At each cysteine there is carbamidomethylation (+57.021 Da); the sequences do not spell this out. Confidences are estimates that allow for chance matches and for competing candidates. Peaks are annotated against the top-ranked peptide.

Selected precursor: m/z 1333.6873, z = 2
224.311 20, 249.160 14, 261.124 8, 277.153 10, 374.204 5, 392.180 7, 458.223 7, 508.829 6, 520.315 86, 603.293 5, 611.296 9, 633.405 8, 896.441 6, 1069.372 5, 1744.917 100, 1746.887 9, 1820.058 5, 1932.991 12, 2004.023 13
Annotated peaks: 249.160: a2, 261.124: int(PY), 277.153: b2, 374.204: int(IPY), 392.180: int(YLD), 520.315: y4, 633.405: y5, 1744.917: y15, 1932.991: y17, 2004.023: y18
Best candidate: IYLDSAASTPVADEVIQEMIPYLK
Posterior probability: 90%
Mods: none; Theoretical neutral mass: 2665.3561 Da; Mass error: +1.5 ppm; Bond coverage: 6 of 23; Protein match: cysteine desulfurase (iscS, A0A060HK03); Position in protein: 6-29

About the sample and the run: The sample comes from Nitrososphaera viennensis EN76. Experimental condition: strain: EN76; material: cells; treatment: copper limitation (TETA chelator); time: 13 days; extract: TRIzol protein extract. Protease: trypsin. MS used: Q Exactive Plus. Note that fragments of known charge are reported as if singly charged.